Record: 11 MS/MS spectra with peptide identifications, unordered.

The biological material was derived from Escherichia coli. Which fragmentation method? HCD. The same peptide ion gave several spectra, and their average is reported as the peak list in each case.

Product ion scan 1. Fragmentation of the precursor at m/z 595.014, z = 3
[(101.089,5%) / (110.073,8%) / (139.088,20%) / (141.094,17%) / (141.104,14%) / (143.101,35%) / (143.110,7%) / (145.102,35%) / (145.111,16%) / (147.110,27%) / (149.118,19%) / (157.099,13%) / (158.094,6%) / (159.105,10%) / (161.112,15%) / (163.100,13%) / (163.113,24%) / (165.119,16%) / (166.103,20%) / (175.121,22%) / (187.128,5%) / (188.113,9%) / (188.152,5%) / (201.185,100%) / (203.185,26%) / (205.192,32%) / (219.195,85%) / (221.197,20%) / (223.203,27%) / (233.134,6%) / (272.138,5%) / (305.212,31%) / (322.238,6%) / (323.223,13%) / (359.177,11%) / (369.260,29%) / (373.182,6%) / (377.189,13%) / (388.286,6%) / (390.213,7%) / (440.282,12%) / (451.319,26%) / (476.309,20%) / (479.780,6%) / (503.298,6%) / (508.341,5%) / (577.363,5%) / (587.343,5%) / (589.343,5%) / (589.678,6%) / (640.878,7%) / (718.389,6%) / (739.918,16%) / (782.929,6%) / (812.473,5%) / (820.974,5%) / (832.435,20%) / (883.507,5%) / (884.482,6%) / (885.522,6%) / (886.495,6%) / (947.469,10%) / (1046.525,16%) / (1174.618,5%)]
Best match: [iTRAQ8plex]-K[iTRAQ8plex]VDNSQITNR 0.99
PTMs: an iTRAQ 8-plex tag on the N-terminus and an iTRAQ 8-plex tag on K1 | Formula: C61[13C]14H131N23[15N]2O24 | Calculated monoisotopic mass: 1782.0209 Da | Stretches of unproven order: S5-Q6, T8-N9
Fragment assignments:
y1-NH3 158.09
y1 175.12
y2-NH3 272.14
tag ion 305.21
b1++ 369.26
y3-NH3 373.18
y3 390.21
b3++ 476.31
y4 503.30
precursor-NH3+++ 589.34
precursor-NH3+++ iso1 589.68
b6++ 640.88
y6 718.39
y7 832.44
y8 947.47
y9 1046.53

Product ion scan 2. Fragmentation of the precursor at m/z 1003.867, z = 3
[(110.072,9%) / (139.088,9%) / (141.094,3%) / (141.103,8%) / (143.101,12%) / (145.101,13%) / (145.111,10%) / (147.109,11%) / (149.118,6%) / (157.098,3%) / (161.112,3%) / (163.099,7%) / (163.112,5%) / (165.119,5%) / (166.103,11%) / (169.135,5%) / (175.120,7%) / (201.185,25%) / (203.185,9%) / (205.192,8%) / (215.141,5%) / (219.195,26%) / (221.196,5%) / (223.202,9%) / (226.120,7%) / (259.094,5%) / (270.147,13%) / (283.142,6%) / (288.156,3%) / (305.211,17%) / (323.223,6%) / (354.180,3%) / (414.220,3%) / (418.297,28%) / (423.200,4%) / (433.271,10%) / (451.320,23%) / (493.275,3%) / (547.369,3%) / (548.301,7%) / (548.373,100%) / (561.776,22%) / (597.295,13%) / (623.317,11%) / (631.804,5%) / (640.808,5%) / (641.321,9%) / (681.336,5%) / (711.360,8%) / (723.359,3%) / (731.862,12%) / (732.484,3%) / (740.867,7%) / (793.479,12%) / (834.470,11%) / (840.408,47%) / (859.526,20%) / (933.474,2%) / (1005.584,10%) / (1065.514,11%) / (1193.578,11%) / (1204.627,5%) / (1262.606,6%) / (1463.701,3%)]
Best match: [iTRAQ8plex]-QDYEPQGASVTILVSEEPVDPK[iTRAQ8plex] 0.90
PTMs: an iTRAQ 8-plex tag on the N-terminus and an iTRAQ 8-plex tag on K22 | Formula: C119[13C]14H213N31[15N]2O45 | Calculated monoisotopic mass: 3008.5804 Da | Stretches of unproven order: P5-Q6, G7-A8, S9-V14, S15-E17, P18-D20
Fragment assignments:
int. SVT-H2O 270.15
int. PQG 283.14
int. SVT 288.16
tag ion 305.21
int. PQGA 354.18
b1 433.27
y1 451.32
b2 548.30
y2 548.37
b3 711.36
b4 840.41
y5 859.53
b6 1065.51
b8 1193.58
y8 1204.63
b9-H2O 1262.61
b11-NH3 1463.70

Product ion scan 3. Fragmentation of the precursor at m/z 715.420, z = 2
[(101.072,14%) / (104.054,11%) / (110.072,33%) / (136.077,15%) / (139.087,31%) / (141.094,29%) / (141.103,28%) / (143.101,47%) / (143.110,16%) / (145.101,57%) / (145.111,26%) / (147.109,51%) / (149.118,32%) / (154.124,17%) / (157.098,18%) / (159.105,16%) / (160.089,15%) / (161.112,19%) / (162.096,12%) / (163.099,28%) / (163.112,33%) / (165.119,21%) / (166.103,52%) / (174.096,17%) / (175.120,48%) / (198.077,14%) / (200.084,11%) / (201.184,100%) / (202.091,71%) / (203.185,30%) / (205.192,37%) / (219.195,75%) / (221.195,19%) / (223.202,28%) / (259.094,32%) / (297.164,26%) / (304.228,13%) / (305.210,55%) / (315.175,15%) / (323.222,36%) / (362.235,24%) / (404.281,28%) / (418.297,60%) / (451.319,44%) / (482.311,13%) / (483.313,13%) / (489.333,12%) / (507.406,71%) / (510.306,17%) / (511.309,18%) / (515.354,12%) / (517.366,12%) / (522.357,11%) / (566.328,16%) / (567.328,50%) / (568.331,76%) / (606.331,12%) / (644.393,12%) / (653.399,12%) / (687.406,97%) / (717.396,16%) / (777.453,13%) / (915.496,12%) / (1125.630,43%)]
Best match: [iTRAQ8plex]-PLFDMAK[iTRAQ8plex] 0.90
PTMs: an iTRAQ 8-plex tag on the N-terminus and an iTRAQ 8-plex tag on K7 | Formula: C52[13C]14H108N14[15N]2O16S | Calculated monoisotopic mass: 1428.8260 Da | Stretches of unproven order: P1-L2, F3-D4
Fragment assignments:
imm. M 104.05
tag ion 305.21
y1 451.32
b2 515.35
y2 522.36
y3 653.40
b4 777.45
y5 915.50

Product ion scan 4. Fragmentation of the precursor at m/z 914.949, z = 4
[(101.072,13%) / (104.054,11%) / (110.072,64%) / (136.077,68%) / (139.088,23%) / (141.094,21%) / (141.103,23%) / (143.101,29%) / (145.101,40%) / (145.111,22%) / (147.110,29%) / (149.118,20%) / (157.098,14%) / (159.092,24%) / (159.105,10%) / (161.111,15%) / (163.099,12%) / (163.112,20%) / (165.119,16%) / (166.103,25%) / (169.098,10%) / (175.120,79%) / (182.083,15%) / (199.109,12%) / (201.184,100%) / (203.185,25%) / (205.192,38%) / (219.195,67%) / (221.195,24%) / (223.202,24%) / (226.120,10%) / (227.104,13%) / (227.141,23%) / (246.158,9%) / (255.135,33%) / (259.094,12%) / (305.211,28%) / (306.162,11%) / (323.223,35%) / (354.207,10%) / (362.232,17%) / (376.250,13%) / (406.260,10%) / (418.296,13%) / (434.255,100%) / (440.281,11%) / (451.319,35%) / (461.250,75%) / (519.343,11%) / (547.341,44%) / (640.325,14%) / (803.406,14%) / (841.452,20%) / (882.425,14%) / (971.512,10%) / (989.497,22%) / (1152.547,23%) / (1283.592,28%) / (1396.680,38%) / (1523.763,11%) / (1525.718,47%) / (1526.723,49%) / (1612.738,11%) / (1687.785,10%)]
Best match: [iTRAQ8plex]-Q[Gln->pyro-Glu]N[Deamidated]VDSALTQGSEMARVRELMYWNLDNTAR 0.90
PTMs: an iTRAQ 8-plex tag on the N-terminus, cyclisation to pyroglutamate on Q1 and deamidation on N2 | Formula: C148[13C]7H246N45[15N]O52S2 | Calculated monoisotopic mass: 3655.7666 Da | Stretches of unproven order: Q1-R17, N23-D25, N26-T27
Fragment assignments:
imm. Q 101.07
imm. M 104.05
imm. Y 136.08
imm. W 159.09
y1 175.12
y2 246.16
tag ion 305.21
y4 461.25
y7 803.41
y8 989.50
y9 1152.55
y10 1283.59
y11 1396.68
y12 1525.72
y12 iso1 1526.72

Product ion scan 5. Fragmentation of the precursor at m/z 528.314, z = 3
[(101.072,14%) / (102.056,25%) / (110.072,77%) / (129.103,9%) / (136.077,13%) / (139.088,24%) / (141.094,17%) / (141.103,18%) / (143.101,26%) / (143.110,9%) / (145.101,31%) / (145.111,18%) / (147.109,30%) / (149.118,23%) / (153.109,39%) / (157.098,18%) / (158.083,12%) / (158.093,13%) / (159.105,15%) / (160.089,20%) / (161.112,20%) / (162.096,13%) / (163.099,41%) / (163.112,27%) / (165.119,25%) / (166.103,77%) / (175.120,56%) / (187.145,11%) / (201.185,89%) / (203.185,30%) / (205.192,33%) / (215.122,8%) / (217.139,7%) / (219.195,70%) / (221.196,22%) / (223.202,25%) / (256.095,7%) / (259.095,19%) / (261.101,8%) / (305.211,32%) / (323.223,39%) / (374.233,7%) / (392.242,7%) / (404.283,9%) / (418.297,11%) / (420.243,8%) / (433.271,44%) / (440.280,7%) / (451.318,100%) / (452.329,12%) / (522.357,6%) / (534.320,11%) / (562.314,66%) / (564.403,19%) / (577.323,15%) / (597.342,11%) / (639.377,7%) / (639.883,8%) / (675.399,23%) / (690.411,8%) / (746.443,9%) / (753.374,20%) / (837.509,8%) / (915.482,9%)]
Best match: [iTRAQ8plex]-QELAN[Deamidated]GTLK[iTRAQ8plex] 0.99
PTMs: an iTRAQ 8-plex tag on the N-terminus, deamidation on N5 and an iTRAQ 8-plex tag on K9 | Formula: C55[13C]14H119N17[15N]2O22 | Calculated monoisotopic mass: 1581.9187 Da | Stretches of unproven order: N5-T7
Fragment assignments:
imm. Q 101.07
imm. E 102.06
tag ion 305.21
b1 433.27
y1 451.32
y1 iso1 452.33
a2 534.32
b2 562.31
y2 564.40
b3 675.40
b4 746.44
y5 837.51

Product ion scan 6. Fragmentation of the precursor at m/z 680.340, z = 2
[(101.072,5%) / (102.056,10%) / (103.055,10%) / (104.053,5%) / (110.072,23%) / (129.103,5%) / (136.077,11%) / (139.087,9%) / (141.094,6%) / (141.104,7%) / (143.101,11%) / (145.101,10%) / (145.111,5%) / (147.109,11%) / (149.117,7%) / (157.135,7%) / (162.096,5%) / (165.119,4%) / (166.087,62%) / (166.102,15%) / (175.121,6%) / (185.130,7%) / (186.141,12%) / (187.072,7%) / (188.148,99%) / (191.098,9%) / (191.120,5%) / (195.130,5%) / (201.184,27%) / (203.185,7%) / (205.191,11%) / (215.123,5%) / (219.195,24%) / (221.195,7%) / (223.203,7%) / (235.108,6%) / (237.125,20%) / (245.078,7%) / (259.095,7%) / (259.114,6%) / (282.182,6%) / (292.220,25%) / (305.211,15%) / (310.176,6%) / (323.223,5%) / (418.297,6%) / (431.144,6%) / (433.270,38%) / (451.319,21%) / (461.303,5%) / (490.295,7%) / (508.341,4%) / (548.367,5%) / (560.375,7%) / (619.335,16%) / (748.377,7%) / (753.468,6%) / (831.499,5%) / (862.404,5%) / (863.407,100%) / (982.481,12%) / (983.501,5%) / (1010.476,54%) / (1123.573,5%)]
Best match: [iTRAQ8plex]-QGEEDFLAF 0.99
PTMs: an iTRAQ 8-plex tag on the N-terminus | Formula: C55[13C]7H90N13[15N]O20 | Calculated monoisotopic mass: 1358.6661 Da | Stretches of unproven order: none
Fragment assignments:
imm. Q 101.07
imm. E 102.06
y1 166.09
y2 237.13
tag ion 305.21
int. GEED 431.14
b1 433.27
b2 490.30
b3 619.34
b4 748.38
b5 863.41
a6 982.48
a6 iso1 983.50
b6 1010.48
b7 1123.57

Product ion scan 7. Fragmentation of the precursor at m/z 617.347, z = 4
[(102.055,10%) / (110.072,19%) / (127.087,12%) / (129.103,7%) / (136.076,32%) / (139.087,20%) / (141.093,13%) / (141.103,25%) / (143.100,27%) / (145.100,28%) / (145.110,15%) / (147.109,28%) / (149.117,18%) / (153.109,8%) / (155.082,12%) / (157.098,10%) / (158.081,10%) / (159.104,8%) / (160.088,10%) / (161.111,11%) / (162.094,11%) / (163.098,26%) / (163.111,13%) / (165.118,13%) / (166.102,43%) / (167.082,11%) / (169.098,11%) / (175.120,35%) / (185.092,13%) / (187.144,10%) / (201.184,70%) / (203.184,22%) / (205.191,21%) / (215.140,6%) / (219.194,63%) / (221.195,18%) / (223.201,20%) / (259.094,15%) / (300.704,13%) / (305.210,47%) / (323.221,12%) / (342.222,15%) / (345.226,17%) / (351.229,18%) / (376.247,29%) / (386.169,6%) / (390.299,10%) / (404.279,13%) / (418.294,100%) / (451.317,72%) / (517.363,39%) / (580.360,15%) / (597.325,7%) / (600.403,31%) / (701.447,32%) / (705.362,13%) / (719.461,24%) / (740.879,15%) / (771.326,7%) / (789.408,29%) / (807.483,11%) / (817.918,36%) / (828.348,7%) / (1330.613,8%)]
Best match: [iTRAQ8plex]-IVTTLGPATDRDN[Deamidated]NLEK[iTRAQ8plex] 0.90; alternatively [iTRAQ8plex]-IVTTLGPATDRDNN[Deamidated]LEK[iTRAQ8plex] 0.10
PTMs: an iTRAQ 8-plex tag on the N-terminus, deamidation on N13 and an iTRAQ 8-plex tag on K17 | Formula: C92[13C]14H180N28[15N]2O36 | Calculated monoisotopic mass: 2465.3587 Da | Stretches of unproven order: T9-D10, R11-N13, N14-L15
Fragment assignments for the leading candidate:
imm. E 102.06
tag ion 305.21
a1 390.30
b1 418.29
y1 451.32
b2 517.36
y2 580.36
y7++ 597.33
b3-H2O 600.40
b4-H2O 701.45
y9++ 705.36
b4 719.46
y10++ 740.88
y11++ 789.41
y4 807.48
y12++ 817.92

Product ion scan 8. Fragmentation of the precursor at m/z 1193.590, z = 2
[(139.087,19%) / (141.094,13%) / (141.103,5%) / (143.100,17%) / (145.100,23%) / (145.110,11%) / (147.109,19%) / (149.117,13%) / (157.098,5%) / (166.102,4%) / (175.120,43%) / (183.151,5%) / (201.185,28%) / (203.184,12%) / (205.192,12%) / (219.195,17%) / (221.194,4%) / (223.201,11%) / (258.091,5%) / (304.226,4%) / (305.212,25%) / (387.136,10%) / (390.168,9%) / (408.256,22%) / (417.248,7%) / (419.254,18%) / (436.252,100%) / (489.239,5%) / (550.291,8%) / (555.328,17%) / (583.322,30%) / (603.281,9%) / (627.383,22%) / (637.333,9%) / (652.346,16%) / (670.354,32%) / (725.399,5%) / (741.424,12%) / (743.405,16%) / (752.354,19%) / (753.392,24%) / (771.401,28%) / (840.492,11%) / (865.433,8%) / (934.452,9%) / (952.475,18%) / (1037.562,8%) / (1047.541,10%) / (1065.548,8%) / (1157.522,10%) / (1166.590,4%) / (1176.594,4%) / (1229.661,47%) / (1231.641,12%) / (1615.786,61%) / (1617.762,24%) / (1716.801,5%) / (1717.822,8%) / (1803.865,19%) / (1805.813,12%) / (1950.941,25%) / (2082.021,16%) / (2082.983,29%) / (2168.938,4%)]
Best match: [iTRAQ8plex]-MFSTPC[Carbamidomethyl]EPYEVNPILER 0.99
PTMs: an iTRAQ 8-plex tag on the N-terminus and carbamidomethylation on C6 | Formula: C99[13C]7H164N25[15N]O32S2 | Calculated monoisotopic mass: 2385.1652 Da | Stretches of unproven order: P5-E7, P8-E10, P13-I14
Fragment assignments:
y1 175.12
int. PC[Carbamidomethyl] 258.09
tag ion 305.21
int. PC[Carbamidomethyl]E 387.14
int. EPY 390.17
a1 408.26
y3 417.25
b1 436.25
int. PYEV 489.24
a2 555.33
b2 583.32
int. PYEVN 603.28
y5 627.38
b3-H2O 652.35
b3 670.35
y6 741.42
a4 743.41
b4-H2O 753.39
b4 771.40
y7 840.49
b7 1157.52
y10 1229.66
y13 1615.79
y14 1716.80
y14 iso1 1717.82
y15 1803.87
y16 1950.94
b15 2082.98

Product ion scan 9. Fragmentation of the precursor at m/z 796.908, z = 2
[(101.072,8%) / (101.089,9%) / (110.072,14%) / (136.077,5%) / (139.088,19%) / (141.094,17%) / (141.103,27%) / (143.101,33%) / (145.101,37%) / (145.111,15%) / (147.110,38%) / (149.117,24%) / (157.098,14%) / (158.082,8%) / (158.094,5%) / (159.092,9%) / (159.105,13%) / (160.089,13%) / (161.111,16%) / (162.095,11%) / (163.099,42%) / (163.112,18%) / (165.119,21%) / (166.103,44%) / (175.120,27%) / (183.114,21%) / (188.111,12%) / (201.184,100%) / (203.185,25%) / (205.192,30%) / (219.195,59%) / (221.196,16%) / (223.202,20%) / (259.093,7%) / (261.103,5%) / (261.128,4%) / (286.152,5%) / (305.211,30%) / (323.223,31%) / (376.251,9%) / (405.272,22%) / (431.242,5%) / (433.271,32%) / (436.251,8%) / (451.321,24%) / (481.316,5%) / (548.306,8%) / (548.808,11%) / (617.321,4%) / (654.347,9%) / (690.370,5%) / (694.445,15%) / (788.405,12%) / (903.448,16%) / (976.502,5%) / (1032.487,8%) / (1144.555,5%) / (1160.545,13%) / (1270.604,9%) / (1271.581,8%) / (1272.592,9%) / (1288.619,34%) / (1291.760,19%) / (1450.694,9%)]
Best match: [iTRAQ8plex]-QQEAQSWQQR 0.99
PTMs: an iTRAQ 8-plex tag on the N-terminus | Formula: C60[13C]7H105N22[15N]O22 | Calculated monoisotopic mass: 1591.8010 Da | Stretches of unproven order: A4-S6
Fragment assignments:
imm. Q 101.07
y1-NH3 158.09
imm. W 159.09
y1 175.12
y2-NH3 286.15
tag ion 305.21
a1 405.27
y3 431.24
b1 433.27
y4 617.32
b3 690.37
precursor-NH3++ 788.41
y7 903.45
b6 976.50
y8 1032.49
b7-H2O 1144.56
y9 1160.55

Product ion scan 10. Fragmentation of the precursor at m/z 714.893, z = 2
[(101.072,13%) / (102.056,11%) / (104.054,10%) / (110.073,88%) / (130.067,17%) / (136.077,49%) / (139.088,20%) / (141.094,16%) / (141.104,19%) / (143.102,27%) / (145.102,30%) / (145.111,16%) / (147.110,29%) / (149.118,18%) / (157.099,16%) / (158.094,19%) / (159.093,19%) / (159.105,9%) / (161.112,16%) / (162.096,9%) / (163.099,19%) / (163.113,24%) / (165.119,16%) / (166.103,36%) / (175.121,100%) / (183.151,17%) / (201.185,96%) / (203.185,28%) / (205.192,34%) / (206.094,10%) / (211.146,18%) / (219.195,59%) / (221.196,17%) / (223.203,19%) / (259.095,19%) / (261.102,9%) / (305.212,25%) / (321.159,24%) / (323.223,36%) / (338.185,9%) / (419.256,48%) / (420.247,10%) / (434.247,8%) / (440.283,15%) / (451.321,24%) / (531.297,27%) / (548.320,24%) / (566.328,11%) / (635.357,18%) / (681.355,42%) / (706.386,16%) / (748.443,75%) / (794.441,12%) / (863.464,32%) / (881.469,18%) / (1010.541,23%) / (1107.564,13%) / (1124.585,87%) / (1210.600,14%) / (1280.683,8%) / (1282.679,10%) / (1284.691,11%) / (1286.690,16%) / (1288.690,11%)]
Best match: [iTRAQ8plex]-NFDLSPLYR 0.99
PTMs: an iTRAQ 8-plex tag on the N-terminus | Formula: C59[13C]7H101N16[15N]O18 | Calculated monoisotopic mass: 1427.7716 Da | Stretches of unproven order: P6-L7
Fragment assignments:
imm. Y 136.08
y1-NH3 158.09
y1 175.12
tag ion 305.21
y2-NH3 321.16
y2 338.19
b1 419.26
y3-NH3 434.25
y4-NH3 531.30
y4 548.32
b2 566.33
y5 635.36
b3 681.36
precursor-NH3++ 706.39
y6 748.44
b4 794.44
y7 863.46
b5 881.47
y8 1010.54

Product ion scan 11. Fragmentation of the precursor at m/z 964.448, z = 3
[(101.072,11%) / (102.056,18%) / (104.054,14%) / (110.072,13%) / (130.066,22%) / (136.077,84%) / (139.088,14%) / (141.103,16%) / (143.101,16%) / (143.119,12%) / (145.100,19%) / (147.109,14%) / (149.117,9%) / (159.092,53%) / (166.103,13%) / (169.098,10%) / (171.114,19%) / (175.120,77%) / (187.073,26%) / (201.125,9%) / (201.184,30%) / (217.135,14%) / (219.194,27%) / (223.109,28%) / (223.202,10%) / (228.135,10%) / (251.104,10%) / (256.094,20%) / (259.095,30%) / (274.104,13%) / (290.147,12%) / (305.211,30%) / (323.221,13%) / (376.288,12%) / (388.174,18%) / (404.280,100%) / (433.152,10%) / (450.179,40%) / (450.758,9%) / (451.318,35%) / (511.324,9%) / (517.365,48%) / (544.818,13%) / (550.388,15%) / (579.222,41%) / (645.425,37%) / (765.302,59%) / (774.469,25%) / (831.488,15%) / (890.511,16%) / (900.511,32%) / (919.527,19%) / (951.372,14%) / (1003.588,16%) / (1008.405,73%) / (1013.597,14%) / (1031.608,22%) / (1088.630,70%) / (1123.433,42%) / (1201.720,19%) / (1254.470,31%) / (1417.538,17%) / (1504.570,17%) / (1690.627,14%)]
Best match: [iTRAQ8plex]-VLQEGSLGLGESYMDGWWEC[Carbamidomethyl]DR 0.99
PTMs: an iTRAQ 8-plex tag on the N-terminus and carbamidomethylation on C20 | Formula: C119[13C]7H187N32[15N]O41S2 | Calculated monoisotopic mass: 2890.3209 Da | Stretches of unproven order: S6-L7, G10-E11
Fragment assignments:
imm. Q 101.07
imm. E 102.06
imm. M 104.05
imm. Y 136.08
int. LG-CO 143.12
imm. W 159.09
int. LG 171.11
y1 175.12
int. EG 187.07
int. SL 201.13
int. SY-CO 223.11
int. GLG 228.14
int. SY 251.10
int. EGS-H2O 256.09
int. EGS 274.10
y2 290.15
tag ion 305.21
a1 376.29
b1 404.28
y3-NH3 433.15
y3 450.18
b2 517.37
y4 579.22
b3 645.43
y5 765.30
b4 774.47
b5 831.49
b6-H2O 900.51
y6 951.37
y7 1008.41
b7-H2O 1013.60
b7 1031.61
b8 1088.63
y8 1123.43
b9 1201.72
y9 1254.47
y10 1417.54
y11 1504.57
y13 1690.63